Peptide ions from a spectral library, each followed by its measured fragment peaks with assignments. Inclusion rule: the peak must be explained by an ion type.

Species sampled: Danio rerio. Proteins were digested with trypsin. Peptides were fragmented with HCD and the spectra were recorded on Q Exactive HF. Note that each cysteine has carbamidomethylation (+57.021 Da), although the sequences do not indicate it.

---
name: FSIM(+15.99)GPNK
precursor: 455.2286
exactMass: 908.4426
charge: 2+
peak_mz: [120.081, 129.103, 130.087, 147.113, 207.113, 235.108, 415.230, 562.265, 611.349, 675.356, 698.384, 762.380]
ab: [10000, 4500, 984, 1851, 2068, 1030, 1499, 1589, 1111, 1907, 1587, 2380]
ion: ["imm F", "y1-H2O", "y1-NH3", "y1", "a2", "b2", "y4", "y5", "y6-CH4SO", "y6", "y7-CH4SO", "y7"]
ID confidence: 0.99

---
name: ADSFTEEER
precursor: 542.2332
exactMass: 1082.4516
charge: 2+
peak_mz: [120.081, 175.120, 187.071, 562.250, 663.293, 810.371, 897.399]
ab: [10000, 9984, 5295, 3582, 8437, 3875, 7465]
ion: ["imm F", "y1", "b2", "y4", "y5", "y6", "y7"]
ID confidence: 0.99

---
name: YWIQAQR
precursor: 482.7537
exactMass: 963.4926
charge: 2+
peak_mz: [136.076, 159.092, 175.119, 242.152, 286.152, 303.178, 322.156, 350.151, 357.189, 374.216, 392.709, 485.248, 502.275, 598.338, 615.359, 801.438]
ab: [4480, 1096, 992, 215, 274, 285, 3550, 2542, 246, 1089, 501, 499, 3750, 352, 10000, 1721]
ion: ["imm Y", "imm W", "y1", "IQ internal", "y2-NH3", "y2", "a2", "b2", "y3-NH3", "y3", "y6-NH3^2", "y4-NH3", "y4", "y5-NH3", "y5", "y6"]
ID confidence: 0.99

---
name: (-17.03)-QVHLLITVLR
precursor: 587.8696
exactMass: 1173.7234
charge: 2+
peak_mz: [110.072, 173.129, 175.119, 185.166, 187.145, 201.123, 213.159, 215.140, 251.150, 288.205, 320.173, 348.167, 433.256, 461.252, 482.823, 488.320, 574.334, 601.405, 714.489, 827.571]
ab: [4062, 667, 3057, 620, 708, 938, 518, 1039, 764, 570, 1567, 10000, 1871, 5557, 1501, 4036, 2410, 5229, 9189, 4663]
ion: ["imm H", "TV-CO internal", "y1", "VL-CO internal", "IT-CO internal", "TV internal", "VL internal", "IT internal", "HL internal", "y2", "a3", "b3", "a4", "b4", "y8^2", "y4", "b5", "y5", "y6", "y7"]
ID confidence: 0.99